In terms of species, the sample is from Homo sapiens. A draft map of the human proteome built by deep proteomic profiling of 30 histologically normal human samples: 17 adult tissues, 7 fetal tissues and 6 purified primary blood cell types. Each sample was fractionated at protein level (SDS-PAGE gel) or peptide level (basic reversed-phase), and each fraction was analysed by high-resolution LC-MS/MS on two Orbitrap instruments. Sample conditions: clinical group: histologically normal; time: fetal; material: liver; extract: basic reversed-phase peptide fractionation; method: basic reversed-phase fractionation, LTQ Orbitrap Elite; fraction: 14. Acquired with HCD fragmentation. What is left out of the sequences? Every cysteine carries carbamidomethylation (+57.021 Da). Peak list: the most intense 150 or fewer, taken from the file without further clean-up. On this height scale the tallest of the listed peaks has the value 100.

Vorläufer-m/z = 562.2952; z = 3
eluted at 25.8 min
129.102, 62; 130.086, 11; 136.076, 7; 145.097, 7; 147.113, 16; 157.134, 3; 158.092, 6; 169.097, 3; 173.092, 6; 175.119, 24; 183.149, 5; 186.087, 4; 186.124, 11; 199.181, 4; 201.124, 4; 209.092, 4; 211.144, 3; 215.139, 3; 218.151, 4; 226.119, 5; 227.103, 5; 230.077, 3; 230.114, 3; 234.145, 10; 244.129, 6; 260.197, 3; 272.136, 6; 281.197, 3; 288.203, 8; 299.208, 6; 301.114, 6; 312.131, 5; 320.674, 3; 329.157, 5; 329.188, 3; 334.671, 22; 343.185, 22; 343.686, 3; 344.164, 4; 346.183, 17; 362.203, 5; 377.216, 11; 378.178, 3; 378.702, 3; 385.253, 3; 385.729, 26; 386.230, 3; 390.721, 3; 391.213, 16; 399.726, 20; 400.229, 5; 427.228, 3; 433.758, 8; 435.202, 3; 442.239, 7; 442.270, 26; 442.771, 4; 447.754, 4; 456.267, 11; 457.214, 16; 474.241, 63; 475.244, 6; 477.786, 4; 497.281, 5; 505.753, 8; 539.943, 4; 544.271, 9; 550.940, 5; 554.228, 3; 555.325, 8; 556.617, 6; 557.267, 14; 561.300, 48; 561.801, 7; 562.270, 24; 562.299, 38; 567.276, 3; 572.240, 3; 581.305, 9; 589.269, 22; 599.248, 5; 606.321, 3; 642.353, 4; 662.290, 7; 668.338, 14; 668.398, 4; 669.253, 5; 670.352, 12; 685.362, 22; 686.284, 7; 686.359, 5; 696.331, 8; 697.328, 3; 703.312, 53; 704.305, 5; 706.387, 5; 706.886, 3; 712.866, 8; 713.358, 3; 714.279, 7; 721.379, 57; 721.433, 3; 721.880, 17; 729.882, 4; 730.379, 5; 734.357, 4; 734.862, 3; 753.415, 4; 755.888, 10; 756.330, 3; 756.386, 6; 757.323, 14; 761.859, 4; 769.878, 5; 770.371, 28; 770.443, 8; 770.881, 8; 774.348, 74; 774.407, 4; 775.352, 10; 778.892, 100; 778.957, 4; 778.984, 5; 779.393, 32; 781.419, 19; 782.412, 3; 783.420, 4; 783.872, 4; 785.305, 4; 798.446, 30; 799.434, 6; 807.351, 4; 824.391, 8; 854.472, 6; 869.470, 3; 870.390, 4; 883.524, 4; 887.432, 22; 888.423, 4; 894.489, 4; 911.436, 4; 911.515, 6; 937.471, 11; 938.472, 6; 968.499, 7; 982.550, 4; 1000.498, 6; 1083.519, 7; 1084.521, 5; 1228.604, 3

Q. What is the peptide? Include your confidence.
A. KN[Deamidated]GRVEIIANDQGNR 0.99

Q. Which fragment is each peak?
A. 175.119 y1, 346.183 y3, 474.241 y4, 589.269 y5, 703.312 y6, 774.348 y7, 887.432 y8, 721.379 y13++, 778.892 y14++, 244.129 b2, 685.362 b6, 343.185 b6++, 798.446 b7, 399.726 b7++, 456.267 b8++, 606.321 b11++, 670.352 b12++, 755.888 b14++, 158.092 y1-NH3, 272.136 y2-NH3, 329.157 y3-NH3, 457.214 y4-NH3, 572.240 y5-NH3, 686.284 y6-NH3, 757.323 y7-NH3, 712.866 y13-NH3++, 226.119 b2-H2O, 227.103 b2-NH3, 668.338 b6-NH3, 334.671 b6-NH3++, 781.419 b7-NH3, 390.721 b7-H2O++, 391.213 b7-NH3++, 447.754 b8-NH3++, 556.617 precursor-NH3+++, 562.299 precursor+++, 186.087 internal-AN, 230.077 internal-ND, 301.114 internal-AND, 442.239 internal-GRVE, 343.686 b6++ isotope, 400.229 b7++ isotope, 475.244 y4 isotope, 686.359 b6 isotope, 721.880 y13++ isotope, 756.386 b14++ isotope, 775.352 y7 isotope, 779.393 y14++ isotope
Probable second peptide in the scan: GKLQDSVGYR (2+), giving 186.124 b2, 299.208 b3, 581.305 y5, 696.331 y6, 824.391 y7, 937.471 y8